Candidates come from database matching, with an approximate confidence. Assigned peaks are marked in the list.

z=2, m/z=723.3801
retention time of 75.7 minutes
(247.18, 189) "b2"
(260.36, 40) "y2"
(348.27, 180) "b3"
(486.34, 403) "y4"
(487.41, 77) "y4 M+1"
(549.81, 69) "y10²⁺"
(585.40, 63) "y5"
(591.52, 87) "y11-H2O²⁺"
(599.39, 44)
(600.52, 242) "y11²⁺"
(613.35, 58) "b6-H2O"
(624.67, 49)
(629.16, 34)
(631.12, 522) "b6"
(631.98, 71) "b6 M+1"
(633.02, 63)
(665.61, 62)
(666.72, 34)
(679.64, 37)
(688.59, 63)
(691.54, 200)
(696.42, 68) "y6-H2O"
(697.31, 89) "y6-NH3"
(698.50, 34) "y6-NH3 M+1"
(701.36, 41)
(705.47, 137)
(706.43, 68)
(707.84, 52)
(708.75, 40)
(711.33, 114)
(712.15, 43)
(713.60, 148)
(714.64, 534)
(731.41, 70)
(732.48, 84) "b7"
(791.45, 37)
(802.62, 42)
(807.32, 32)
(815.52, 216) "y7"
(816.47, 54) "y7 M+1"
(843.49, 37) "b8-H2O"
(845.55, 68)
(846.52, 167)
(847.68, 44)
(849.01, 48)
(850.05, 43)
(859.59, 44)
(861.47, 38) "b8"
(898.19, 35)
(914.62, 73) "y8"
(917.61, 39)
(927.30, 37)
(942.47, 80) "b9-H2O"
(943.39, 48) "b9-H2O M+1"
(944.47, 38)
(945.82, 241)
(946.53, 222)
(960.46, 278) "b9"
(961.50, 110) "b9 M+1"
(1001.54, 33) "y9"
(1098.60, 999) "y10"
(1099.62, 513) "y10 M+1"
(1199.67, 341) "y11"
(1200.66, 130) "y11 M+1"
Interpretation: M[Oxidation]VTPSVTEVPELK (99%)
Formula: C63H108N14O22S
Monoisotopic mass: 1444.7483 Da
Error: -1.9 ppm
Bond coverage: 9 of 12
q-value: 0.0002
From protein: Small integral membrane protein 12 (A0A8W8I8H8)
Species: Magallana gigas
Order taken from the database: M1-V2, P10-E11, L12-K13

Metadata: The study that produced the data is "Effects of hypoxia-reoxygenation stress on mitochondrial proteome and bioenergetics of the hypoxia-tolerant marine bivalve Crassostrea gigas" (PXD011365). Sample species: Magallana gigas. Digestion protease: trypsin. Precursors were fragmented using CID. The fragment scans are low resolution (about ±0.5 m/z).